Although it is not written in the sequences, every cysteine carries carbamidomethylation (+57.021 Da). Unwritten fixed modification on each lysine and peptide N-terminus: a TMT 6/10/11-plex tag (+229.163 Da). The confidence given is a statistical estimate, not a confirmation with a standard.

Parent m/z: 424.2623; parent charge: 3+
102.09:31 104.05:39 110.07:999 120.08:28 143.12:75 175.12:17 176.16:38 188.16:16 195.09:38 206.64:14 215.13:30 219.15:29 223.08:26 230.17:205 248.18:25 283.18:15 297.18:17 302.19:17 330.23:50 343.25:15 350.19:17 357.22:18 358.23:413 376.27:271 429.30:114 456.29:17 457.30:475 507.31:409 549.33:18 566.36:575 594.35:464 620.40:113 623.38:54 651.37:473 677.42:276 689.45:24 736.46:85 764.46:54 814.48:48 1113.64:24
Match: QVHGLMK (confidence 99%)
Elemental formula: C51[13C]8H101N13[15N]2O13S; Error: +1.4 ppm; Bond coverage: 6 of 6; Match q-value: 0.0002; Source protein: ADAM10 endopeptidase (NEMVEDRAFT_v1g175837, A7SZR7); Location: 588-594; Taxon: Nematostella vectensis; Measured neutral mass: 1269.765 Da; Stretches of unproven order: none
Ion assignments:
mz,ion
110.07,immonium H
566.36,a(3)
457.30,b(2)
651.37,b(4)
594.35,b(3)
358.23,b(1)
507.31,y(2)
677.42,y(4)
376.27,y(1)
230.17,intact tag
429.30,a(2)
620.40,y(3)
736.46,a(5)
623.38,a(4)
764.46,b(5)
330.23,a(1)
814.48,y(5)
104.05,immonium M
195.09,int HG

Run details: Material from Nematostella vectensis was analysed. Sample details: material: decellularized mesoglea (extracellular matrix). enzyme=trypsin. Data were collected on Q Exactive.